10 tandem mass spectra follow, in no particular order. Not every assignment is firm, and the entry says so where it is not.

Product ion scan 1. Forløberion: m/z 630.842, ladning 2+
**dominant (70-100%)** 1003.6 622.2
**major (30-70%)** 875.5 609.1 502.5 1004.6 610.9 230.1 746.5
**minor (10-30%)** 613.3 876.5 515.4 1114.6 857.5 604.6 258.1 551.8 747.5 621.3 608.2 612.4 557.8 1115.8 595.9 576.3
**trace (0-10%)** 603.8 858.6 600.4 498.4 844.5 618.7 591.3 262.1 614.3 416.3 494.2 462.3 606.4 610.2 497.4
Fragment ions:
262.1	y2 +DK
462.3	y4 +SL
576.3	y5 +N
746.5	y7 +LG
875.5	y8 +E
1003.6	y9 +K
502.5	y9++
551.8	y10++ +V
258.1	b2 +(+57.02)-TV
515.4	b4 +KE
1114.6	b10
557.8	b10++
857.5	y8-H2O
497.4	b4-H2O
498.4	b4-NH3
230.1	a2
600.4	a5
622.2	precursor-H2O++
747.5	y7 isotope
858.6	y8-H2O isotope
876.5	y8 isotope
1004.6	y9 isotope
1115.8	b10 isotope
Best hit: (+57.02)-TVKELGNSLDK, probability 0.85
Taxon: Mus musculus
Precursor neutral mass: 1259.669 Da

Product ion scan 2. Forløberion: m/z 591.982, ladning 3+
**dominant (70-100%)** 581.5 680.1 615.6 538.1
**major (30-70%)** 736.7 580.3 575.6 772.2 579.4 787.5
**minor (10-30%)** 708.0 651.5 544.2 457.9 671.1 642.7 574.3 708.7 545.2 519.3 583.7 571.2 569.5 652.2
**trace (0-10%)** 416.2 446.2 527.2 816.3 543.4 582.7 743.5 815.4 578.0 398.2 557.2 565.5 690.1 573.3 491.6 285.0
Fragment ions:
446.2	y4
574.3	y5 +K
615.6	y11++
680.1	y12++ +E
736.7	y13++ +L
491.6	y13+++
772.2	y14++ +A
815.4	y15++ +S
544.2	y15+++
416.2	b5
285.0	b4-H2O
398.2	b5-H2O
527.2	b6-H2O
Best hit: SGSALEPSVE(+57.02)SVKTGIR, probability 0.65
Precursor neutral mass: 1772.924 Da

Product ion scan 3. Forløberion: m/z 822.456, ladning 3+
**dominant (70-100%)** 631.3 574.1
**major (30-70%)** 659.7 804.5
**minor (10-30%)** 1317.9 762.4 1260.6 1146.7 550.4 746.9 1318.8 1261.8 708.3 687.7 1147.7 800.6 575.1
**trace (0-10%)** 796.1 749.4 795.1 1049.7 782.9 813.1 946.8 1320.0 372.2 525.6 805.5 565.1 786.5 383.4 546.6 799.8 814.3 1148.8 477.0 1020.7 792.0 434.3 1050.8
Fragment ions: no ion series assigned
Best hit: no reliable match
Precursor neutral mass: 2464.346 Da

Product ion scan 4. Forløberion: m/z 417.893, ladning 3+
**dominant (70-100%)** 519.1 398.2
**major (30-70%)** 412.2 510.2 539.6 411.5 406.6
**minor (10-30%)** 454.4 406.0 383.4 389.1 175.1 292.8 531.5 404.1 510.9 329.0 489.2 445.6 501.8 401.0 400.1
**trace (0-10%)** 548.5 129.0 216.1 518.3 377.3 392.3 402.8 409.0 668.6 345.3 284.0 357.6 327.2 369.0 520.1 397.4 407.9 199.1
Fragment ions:
175.1	y1 +R
292.8	y4++ +RPR
454.4	y6++ +H(+57.02)E
519.1	y7++ +E
389.1	y8+++ +K
216.1	b2 +SK
345.3	b3 +E
539.6	b8++
199.1	b2-NH3
327.2	b3-H2O
412.2	precursor-H2O+++
Best hit: SKEH(+57.02)ERPRR, probability 0.80; or SKEHE(+57.02)RPRR, probability 0.10
Taxon: Mus musculus
Precursor neutral mass: 1250.657 Da

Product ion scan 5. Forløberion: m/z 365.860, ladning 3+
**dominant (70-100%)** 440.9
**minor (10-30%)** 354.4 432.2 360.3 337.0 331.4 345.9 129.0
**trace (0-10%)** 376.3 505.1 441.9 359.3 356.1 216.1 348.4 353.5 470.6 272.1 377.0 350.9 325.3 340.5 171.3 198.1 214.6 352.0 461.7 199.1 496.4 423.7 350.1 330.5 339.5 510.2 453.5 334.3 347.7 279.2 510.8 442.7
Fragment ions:
272.1	y2 +PR
376.3	y5++ +H(+57.02)ER
440.9	y6++ +E
505.1	y7++ +K
337.0	y7+++
216.1	b2 +SK
432.2	y6-NH3++ or y6-H2O++
360.3	precursor-H2O+++
Best hit: SKEH(+57.02)ERPR, probability 0.65; or SKE(+57.02)HERPR, probability 0.10
Precursor neutral mass: 1094.558 Da

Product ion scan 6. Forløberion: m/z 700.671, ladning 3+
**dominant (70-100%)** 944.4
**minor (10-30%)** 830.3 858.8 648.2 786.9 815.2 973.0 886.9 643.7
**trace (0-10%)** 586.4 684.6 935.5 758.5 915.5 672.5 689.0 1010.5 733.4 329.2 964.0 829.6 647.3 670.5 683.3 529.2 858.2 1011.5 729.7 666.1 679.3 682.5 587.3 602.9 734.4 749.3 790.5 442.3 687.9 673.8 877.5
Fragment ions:
586.4	y5
733.4	y6 +F
1010.5	y9 +GGY
643.7	y11++ +FK
830.3	y15++
886.9	y16++ +L
329.2	b3 +(+57.02)-GVD
442.3	b4 +L
529.2	b5 +S
815.2	b8 +GND
602.9	b12++
877.5	y16-H2O++
683.3	b7-NH3
944.4	y17++ or b9-H2O
587.3	y5 isotope
734.4	y6 isotope
1011.5	y9 isotope
Best hit: (+57.02)-GVDLSGNDFKGGYFPENVK, probability 0.70
Precursor neutral mass: 2098.991 Da

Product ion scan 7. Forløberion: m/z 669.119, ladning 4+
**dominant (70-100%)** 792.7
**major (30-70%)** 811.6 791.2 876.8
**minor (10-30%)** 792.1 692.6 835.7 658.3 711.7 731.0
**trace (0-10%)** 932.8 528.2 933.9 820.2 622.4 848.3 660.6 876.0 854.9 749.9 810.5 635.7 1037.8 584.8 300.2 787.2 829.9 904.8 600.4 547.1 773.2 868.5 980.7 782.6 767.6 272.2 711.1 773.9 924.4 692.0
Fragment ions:
791.2	y14++
876.0	y16++ +GL
932.8	y17++ +L
1037.8	y19++ +PL
300.2	b2 +(+57.02)-LE
600.4	b5 +GQD
810.5	b7 +PL
272.2	a2
Best hit: (+57.02)-LEGQDPLLGLPPRVEIEANKSVNK, probability 0.25; or LE(+57.02)GQDPLLGLPPRVEIEANKSVNK, probability 0.10
Precursor neutral mass: 2672.447 Da

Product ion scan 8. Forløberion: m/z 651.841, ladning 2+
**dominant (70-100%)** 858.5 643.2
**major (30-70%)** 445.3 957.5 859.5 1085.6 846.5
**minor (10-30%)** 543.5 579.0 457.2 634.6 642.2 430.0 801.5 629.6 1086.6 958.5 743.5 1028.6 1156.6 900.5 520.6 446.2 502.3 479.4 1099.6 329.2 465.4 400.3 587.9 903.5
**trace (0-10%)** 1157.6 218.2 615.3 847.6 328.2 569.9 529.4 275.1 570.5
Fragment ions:
218.2	y2 +AK
445.3	y4 +VQ
846.5	y8
457.2	b3 +(+57.02)-RKD
615.3	b5 +SA
743.5	b6 +Q
858.5	b7 +D
957.5	b8 +V
479.4	b8++
1085.6	b9 +Q
543.5	b9++
1156.6	b10 +A
579.0	b10++
328.2	y3-H2O
329.2	y3-NH3
643.2	precursor-H2O++
446.2	y4 isotope
847.6	y8 isotope
859.5	b7 isotope
958.5	b8 isotope
1086.6	b9 isotope
1157.6	b10 isotope
Best hit: (+57.02)-RKDSAQDVQAK, probability 0.50; or RK(+57.02)DSAQDVQAK, probability 0.10; or RKD(+57.02)SAQDVQAK, probability 0.10
Precursor neutral mass: 1301.667 Da

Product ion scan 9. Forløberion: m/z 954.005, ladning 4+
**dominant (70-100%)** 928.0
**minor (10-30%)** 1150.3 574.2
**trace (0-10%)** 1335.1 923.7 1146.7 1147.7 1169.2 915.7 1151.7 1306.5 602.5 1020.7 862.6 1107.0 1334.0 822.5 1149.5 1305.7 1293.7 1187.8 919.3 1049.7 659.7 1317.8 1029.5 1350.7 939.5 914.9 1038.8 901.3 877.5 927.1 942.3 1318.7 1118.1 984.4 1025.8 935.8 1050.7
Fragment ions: no ion series assigned
Best hit: none found
Precursor neutral mass: 3811.991 Da

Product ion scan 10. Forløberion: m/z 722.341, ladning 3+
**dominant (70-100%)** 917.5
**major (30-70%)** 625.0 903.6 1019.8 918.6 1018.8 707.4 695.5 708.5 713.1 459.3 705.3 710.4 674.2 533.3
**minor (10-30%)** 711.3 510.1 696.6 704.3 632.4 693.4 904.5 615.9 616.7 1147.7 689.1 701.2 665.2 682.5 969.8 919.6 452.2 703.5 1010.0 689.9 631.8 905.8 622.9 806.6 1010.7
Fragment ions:
533.3	y5
707.4	y6 +C(+71.04)
917.5	y8 +PL
625.0	b10++
459.3	y8++ or y4-NH3
510.1	y9++ or b8++
1018.8	y9 or b8
1147.7	y10 or b9
918.6	y8 isotope
Best hit: KC(+57.02)QEKC(+57.02)LAETPLC(+71.04)GATER, probability 0.40
Precursor neutral mass: 2164.001 Da

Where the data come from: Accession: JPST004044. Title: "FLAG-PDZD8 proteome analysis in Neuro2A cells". This sample is of Mus musculus origin. The study identifies proteins that associate with PDZD8 in mouse neuroblastoma Neuro2A cells. FLAG-PDZD8 complexes were immunopurified from cells stably expressing FLAG-PDZD8 or a control vector, and peptides found in the control were subtracted to define PDZD8 interactors. FLAG immunopurification from whole cell extracts, SDS-PAGE with silver staining, shotgun LC-MS/MS on an LTQ Orbitrap. The sample was digested using trypsin. MS used: LTQ Orbitrap. The fragment scans are low resolution (about ±0.5 m/z).